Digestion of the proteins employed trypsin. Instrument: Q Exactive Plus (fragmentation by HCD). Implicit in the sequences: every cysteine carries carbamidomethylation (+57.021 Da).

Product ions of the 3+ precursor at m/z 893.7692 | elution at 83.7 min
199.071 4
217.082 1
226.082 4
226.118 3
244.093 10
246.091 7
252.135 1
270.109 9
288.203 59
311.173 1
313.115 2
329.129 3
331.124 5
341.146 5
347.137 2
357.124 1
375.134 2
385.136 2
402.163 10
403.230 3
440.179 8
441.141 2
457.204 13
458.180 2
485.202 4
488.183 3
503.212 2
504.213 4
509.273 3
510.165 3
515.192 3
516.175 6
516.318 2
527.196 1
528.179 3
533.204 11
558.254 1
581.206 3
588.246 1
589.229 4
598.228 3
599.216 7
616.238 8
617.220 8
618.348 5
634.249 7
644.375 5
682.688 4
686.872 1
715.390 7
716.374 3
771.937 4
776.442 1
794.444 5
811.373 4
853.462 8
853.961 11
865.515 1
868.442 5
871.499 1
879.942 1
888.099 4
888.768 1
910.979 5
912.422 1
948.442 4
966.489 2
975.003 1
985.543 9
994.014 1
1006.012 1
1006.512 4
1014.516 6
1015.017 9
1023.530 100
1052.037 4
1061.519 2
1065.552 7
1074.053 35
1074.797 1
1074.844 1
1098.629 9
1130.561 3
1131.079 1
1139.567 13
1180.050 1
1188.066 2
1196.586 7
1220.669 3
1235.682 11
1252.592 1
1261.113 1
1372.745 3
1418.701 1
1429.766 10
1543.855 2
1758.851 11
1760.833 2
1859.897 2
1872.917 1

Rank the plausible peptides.
ASENMTPQDYIGHHLNNLQLDLR, probability 99%

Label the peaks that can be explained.
y2 = 288.203, y3 = 403.230, y4 = 516.318, y5 = 644.375, y7 = 871.499, y8 = 985.543, y9 = 1098.629, y10 = 1235.682, y10++ = 618.348, y11 = 1372.745, y11++ = 686.872, y12 = 1429.766, y12++ = 715.390, y13++ = 771.937, y14++ = 853.462, y15++ = 910.979, y16++ = 975.003, y17++ = 1023.530, y18++ = 1074.053, y19++ = 1139.567, y20++ = 1196.586, y21++ = 1261.113, b4 = 402.163, b5 = 533.204, b6 = 634.249, y16-NH3++ = 966.489, y17-H2O++ = 1014.516, y17-NH3++ = 1015.017, y18-NH3++ = 1065.552, y19-H2O++ = 1130.561, y21-NH3++ = 1252.592, b3-H2O = 270.109, b4-NH3 = 385.136, b5-H2O = 515.192, b5-NH3 = 516.175, b6-H2O = 616.238, b6-NH3 = 617.220, prec-NH3+++ = 888.099, internal-SE-H2O = 199.071, internal-SE = 217.082, internal-EN-H2O = 226.082, internal-PQ = 226.118, internal-EN = 244.093, internal-NM = 246.091, internal-SEN-H2O = 313.115, internal-NMT-H2O = 329.129, internal-SEN = 331.124, internal-PQD = 341.146, internal-NMT = 347.137, internal-ENM-H2O = 357.124, internal-ENM = 375.134, internal-PQDY = 504.213, y14++ 13C = 853.961

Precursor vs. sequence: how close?
With a calculated m/z of 893.7696, the error comes to -0.5 ppm.

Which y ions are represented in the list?
y2, y3, y4, y5, y7, y8, y9, y10, y11, y12, y13, y14, y15, y16, y17, y18, y19, y20 and y21.

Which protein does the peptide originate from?
ATP synthase subunit a (atpB, P0AB99), residues 2 to 24.